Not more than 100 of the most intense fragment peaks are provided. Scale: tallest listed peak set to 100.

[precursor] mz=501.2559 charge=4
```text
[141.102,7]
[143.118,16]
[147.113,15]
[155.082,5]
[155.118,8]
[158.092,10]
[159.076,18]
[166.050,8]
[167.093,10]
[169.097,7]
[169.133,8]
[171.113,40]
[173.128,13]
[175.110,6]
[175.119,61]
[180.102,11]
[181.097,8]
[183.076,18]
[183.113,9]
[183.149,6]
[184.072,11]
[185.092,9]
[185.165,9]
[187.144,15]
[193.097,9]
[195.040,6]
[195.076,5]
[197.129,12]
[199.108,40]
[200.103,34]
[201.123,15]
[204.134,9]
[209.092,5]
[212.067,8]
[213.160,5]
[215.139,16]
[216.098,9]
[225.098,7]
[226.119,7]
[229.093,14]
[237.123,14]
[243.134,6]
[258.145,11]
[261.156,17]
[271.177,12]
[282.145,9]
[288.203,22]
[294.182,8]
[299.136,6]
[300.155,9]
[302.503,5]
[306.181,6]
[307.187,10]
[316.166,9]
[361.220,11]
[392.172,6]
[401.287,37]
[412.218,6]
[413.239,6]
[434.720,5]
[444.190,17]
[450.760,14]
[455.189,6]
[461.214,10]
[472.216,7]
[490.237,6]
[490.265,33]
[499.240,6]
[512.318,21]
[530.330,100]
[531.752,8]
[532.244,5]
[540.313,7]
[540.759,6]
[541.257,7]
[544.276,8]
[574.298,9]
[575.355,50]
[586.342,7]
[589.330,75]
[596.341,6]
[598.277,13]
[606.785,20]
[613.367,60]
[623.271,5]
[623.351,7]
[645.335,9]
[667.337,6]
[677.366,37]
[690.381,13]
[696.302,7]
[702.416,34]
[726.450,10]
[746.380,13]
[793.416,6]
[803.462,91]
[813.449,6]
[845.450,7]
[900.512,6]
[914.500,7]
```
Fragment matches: 158.092 = y1-NH3 | 175.119 = y1 | 212.067 = b2-NH3 | 229.093 = b2 | 271.177 = y2-NH3 | 288.203 = y2 | 392.172 = b7++ | 401.287 = y3 | 455.189 = b4-NH3 | 472.216 = b4 | 490.237 = b9-H2O++ | 499.240 = b9++ | 512.318 = y4-H2O | 530.330 = y4 | 540.759 = b10-H2O++ | 541.257 = b10-H2O++ 13C | 606.785 = b11++ | 613.367 = y5-CH4SO | 677.366 = y5 | 696.302 = b6 | 726.450 = y6-CH4SO
Possible peptides:
- NNKDSHSLTTNIM(+15.99)EILR, probability 99%
Modifications: oxidation on M13
Calculated mass: 2000.9949 Da
Precursor mass error: -0.2 ppm
Explained intensity: 31%
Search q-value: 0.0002
Measured neutral mass: 2000.994 Da

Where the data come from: Organism: Homo sapiens. The sample: material: Achilles tendon biopsy; clinical group: acute Achilles tendon rupture; method: C18 nanoLC, Q Exactive HF, data-dependent HCD. Proteolysis: trypsin. The peptide ions were fragmented by HCD.